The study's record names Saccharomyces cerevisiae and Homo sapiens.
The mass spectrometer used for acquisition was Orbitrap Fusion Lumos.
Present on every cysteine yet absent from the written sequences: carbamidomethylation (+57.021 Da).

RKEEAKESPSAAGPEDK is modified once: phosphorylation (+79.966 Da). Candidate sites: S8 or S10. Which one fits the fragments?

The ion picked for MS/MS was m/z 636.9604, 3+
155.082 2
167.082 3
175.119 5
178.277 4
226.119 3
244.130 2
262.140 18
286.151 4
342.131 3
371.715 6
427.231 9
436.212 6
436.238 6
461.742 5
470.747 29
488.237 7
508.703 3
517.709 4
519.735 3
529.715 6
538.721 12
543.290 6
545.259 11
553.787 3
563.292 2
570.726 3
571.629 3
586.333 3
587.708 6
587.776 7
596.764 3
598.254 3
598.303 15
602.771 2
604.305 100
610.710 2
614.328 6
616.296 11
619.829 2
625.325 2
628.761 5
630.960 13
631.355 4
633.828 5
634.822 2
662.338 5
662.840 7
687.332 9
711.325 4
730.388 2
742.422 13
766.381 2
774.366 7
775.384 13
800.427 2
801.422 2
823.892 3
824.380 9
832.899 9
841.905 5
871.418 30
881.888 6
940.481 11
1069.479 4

What is seen for y9++ at 436.212, y8 at 774.366 and y9 at 871.418 fits S8 and does not fit S10. The modification sits at S8, so the peptide is RKEEAKES[Phospho]PSAAGPEDK.

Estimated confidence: very strong
Fragment annotation: prec-H3PO4+++ 604.305, y9 871.418, b8-H3PO4++ 470.747, y2 262.140, b6 742.422, b15-H3PO4++ 775.384, prec-H2O+++ 630.960, y6 616.296, y5 545.259, b8-H3PO4 940.481, b16-H3PO4++ 832.899, b7-H2O++ 427.231, b15++ 824.380, y7 687.332, y8 774.366, y4 488.237, b13-H3PO4++ 13C 662.840, b4 543.290, b16++ 881.888, y9++ 436.212, b5 614.328, b7++ 436.238, b6++ 371.715, b12-H3PO4++ 633.828, b13-H3PO4++ 662.338, y11-H3PO4 1069.479, b13++ 711.325, b8++ 519.735, PED internal 342.131, a5 586.333, AGP internal 226.119, b10-H2O++ 602.771, GP internal 155.082, y2-H2O 244.130